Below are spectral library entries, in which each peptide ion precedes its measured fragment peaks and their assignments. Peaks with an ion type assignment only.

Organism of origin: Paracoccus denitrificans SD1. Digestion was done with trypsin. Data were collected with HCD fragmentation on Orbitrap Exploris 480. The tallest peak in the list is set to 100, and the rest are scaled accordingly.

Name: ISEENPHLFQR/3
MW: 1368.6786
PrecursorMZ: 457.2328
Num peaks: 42
102.055 11 imm(E)
110.072 11 imm(H)
173.128 34 a2+
175.119 25 y1+
183.112 3 b2-H2O+
189.087 30 internal SE-CO
199.072 3 internal SE-H2O
201.123 16 b2+
207.124 8 internal PH-CO
216.098 3 internal EN-CO
217.082 48 internal SE
223.156 2 internal HL-CO
226.082 6 internal EN-H2O
235.119 29 internal PH
241.082 8 internal EE-H2O
244.093 11 internal EN
251.151 2 internal HL
259.092 7 internal EE
303.177 11 y2+
346.125 19 internal SEE
348.202 3 internal PHL
350.698 35 y5++
355.125 6 internal EEN-H2O
373.136 3 internal EEN
399.224 73 y6++
447.736 6 y7-NH3++
450.246 41 y3+
460.168 10 internal SEEN
511.761 13 y8-H2O++
520.767 18 y8++
563.330 48 y4+
576.282 20 y9-H2O++
585.289 21 y9++
619.803 10 y10-H2O++
620.291 26 y10-NH3++
628.805 100 y10++
700.388 26 y5+
797.441 97 y6+
807.362 8 b7+
894.463 2 y7-NH3+
911.487 23 y7+
1040.523 16 y8+
Conf.: 99%

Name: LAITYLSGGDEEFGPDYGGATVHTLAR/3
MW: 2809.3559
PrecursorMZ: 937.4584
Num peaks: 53
215.139 24 internal IT
237.123 17 internal TY-CO
246.156 17 y2+
249.159 11 internal YL-CO
265.118 30 internal TY
268.165 13 internal AIT-H2O
270.108 9 internal GPD
277.155 10 internal YL
286.176 13 internal AIT
298.212 30 b3+
317.108 10 internal SGGD
359.241 14 y3+
360.192 31 internal ITY-H2O
378.202 31 internal ITY
381.249 24 b4-H2O+
399.259 26 b4+
449.239 29 internal AITY
460.288 32 y4+
491.285 9 internal ITYL
491.774 11 y10++
534.329 20 a5+
544.312 37 b5-H2O+
562.323 43 b5+
573.307 9 y11++
597.345 55 y5+
675.406 13 b6+
679.347 28 y13++
696.417 15 y6+
707.855 49 y14++
781.392 29 y15++
797.463 28 y7+
836.906 8 y16-H2O++
845.909 9 y16++
846.413 11 y16++ isotope
910.437 18 y17++
925.526 23 y9+
982.544 88 y10+
996.465 23 y19++
1024.969 44 y20++
1059.482 11 y21-H2O++
1059.986 20 y21-NH3++
1068.488 98 y21++
1116.029 10 y22-H2O++
1125.025 58 y22++
1145.607 58 y11+
1206.556 26 y23++
1248.066 9 y24-H2O++
1257.092 37 y24++
1260.636 12 y12+
1357.686 62 y13+
1414.709 100 y14+
1561.780 41 y15+
1690.812 13 y16+
Conf.: 99%

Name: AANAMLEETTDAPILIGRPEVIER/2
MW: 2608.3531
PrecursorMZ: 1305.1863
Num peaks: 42
257.121 2 b3+
304.158 2 y2+
328.160 4 b4+
383.200 2 internal RPE
459.199 4 b5+
516.312 6 y4+
555.256 2 b6-NH3+
572.286 4 b6+
684.298 2 b7-NH3+
696.421 4 y12++
701.330 2 b7+
731.940 100 y13++
742.410 9 y6+
780.944 2 y14-NH3++
789.456 2 y14++
813.349 2 b8-NH3+
830.369 4 b8+
839.976 2 y15++
890.500 9 y16++
931.413 3 b9+
938.504 7 y8-NH3+
955.023 8 y17++
955.526 11 y8+
1051.591 3 y9-NH3+
1129.490 3 b11-H2O+
1147.494 10 b11+
1164.678 2 y10-NH3+
1177.125 4 y21++
1200.529 2 b12-H2O+
1218.545 2 b12+
1234.152 2 y22++
1296.194 11 prec-H2O++
1296.679 17 prec-NH3++
1374.800 6 y12-NH3+
1391.829 4 y12+
1445.840 3 y13-NH3+
1462.875 29 y13+
1560.890 3 y14-NH3+
1762.983 2 y16-NH3+
1867.952 5 b18+
2021.063 2 y18-NH3+
2094.044 3 b20+
Conf.: 99%

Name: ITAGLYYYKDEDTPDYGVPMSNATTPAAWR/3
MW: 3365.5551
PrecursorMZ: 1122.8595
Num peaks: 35
242.150 2 internal AGL
316.133 2 internal PMS
325.186 2 b4-H2O+
343.198 8 b4+
361.198 2 y2+
376.150 1 internal PDY
428.287 2 a5+
430.176 1 internal PMSN
433.171 5 internal PDYG
456.284 3 b5+
501.211 2 internal PMSNA
532.237 2 internal PDYGV
600.325 16 y5+
619.349 2 b6+
642.815 2 y12-H2O++
643.303 2 y12-NH3++
651.817 32 y12++
701.367 8 y6+
782.403 2 b7+
802.417 9 y7+
873.444 6 y8+
917.448 2 y17++
945.476 2 b8+
987.511 9 y9+
1074.536 17 y10+
1205.568 5 y11+
1284.585 3 y23-NH3++
1285.602 3 y12-NH3+
1302.626 100 y12+
1432.686 2 b12+
1458.716 5 y14+
1459.721 5 y14+ isotope
1515.716 2 b13-H2O+
1533.710 7 b13+
2064.958 10 b18+
Conf.: 99%